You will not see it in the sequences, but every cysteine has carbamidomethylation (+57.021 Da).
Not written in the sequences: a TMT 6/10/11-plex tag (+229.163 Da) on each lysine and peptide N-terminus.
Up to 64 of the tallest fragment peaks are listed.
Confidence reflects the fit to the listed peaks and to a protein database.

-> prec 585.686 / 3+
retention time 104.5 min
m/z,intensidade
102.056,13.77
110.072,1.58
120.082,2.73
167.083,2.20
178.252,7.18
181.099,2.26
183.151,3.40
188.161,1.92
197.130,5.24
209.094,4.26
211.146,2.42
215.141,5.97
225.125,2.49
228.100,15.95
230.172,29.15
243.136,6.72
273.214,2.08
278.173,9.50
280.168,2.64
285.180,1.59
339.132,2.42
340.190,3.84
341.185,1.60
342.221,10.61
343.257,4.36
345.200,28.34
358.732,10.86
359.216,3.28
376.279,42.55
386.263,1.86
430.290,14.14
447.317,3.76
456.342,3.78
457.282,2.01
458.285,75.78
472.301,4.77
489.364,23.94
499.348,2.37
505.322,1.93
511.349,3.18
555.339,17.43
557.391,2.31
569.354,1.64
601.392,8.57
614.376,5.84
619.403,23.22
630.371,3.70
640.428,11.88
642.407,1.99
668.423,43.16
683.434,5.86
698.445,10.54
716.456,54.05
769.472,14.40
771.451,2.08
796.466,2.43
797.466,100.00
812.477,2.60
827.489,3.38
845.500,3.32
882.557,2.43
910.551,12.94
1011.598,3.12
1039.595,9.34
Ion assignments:
376.279  y1
489.364  y2
716.456  y4
358.732  y4++
845.500  y5
345.200  b1
458.285  b2
555.339  b3
668.423  b4
797.466  b5
910.551  b6
1039.595  b7
698.445  y4-H2O
827.489  y5-H2O
430.290  a2
640.428  a4
769.472  a5
882.557  a6
1011.598  a7
183.151  internal LP-CO
211.146  internal LP
215.141  internal IE-CO
225.125  internal IE-H2O
228.100  internal P(ox)N
243.136  internal IE
340.190  internal PIE
341.185  internal P(ox)NL
102.056  immonium E
230.172  whole tag
Call: DLPIELEP(ox)NLK (30%)

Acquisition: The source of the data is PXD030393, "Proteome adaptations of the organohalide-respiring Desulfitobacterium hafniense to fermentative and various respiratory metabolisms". Sampled organism(s): Desulfitobacterium hafniense DCB-2. Conditions of this sample: strain: DCB-2; material: cells; extract: OFF-Gel peptide fraction; fraction: 01. enzyme=trypsin. Instrument: Orbitrap Fusion Lumos (fragmentation by HCD).